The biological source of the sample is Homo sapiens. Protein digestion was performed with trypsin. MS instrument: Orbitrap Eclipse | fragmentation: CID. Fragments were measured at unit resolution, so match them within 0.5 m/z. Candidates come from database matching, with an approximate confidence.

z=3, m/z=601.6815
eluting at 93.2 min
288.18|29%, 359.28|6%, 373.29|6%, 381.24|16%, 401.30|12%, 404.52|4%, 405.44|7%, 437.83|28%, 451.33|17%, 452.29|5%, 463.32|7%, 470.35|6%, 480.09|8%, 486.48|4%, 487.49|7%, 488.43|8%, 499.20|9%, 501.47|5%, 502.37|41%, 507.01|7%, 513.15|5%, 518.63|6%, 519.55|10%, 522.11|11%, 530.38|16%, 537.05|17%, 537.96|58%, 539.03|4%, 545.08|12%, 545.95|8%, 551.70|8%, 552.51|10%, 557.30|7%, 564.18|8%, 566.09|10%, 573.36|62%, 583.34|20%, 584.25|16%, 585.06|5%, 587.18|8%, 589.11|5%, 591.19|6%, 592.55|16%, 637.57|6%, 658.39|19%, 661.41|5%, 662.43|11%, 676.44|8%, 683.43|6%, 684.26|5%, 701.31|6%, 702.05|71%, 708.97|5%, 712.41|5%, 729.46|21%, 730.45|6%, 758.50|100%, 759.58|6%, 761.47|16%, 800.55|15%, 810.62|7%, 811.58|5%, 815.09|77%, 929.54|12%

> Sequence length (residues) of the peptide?
It has 14 residues.

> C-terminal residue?
R, that is, arginine.

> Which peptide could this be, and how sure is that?
[TMTpro]-NTAAVLEAAQELLR
Chance of being right: 0.99

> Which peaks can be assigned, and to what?
288.18 y2; 401.30 y3; 437.83 b6 2+; 502.37 b7 2+; 522.11 y9 2+; 530.38 y4; 537.96 b8 2+; 573.36 b9 2+ or b3-H2O; 658.39 y5; 662.43 b4; 702.05 b11 2+; 712.41 y6-NH3; 729.46 y6; 730.45 y6 iso1; 758.50 b12 2+; 761.47 b5; 800.55 y7; 815.09 b13 2+; 929.54 y8

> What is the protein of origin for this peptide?
ATPase family gene 2 protein homolog B (AFG2B, Q9BVQ7), residues 127 to 140.

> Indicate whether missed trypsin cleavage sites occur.
Zero missed sites.

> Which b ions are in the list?
b4, b5, b6, b7, b8, b11, b12 and b13.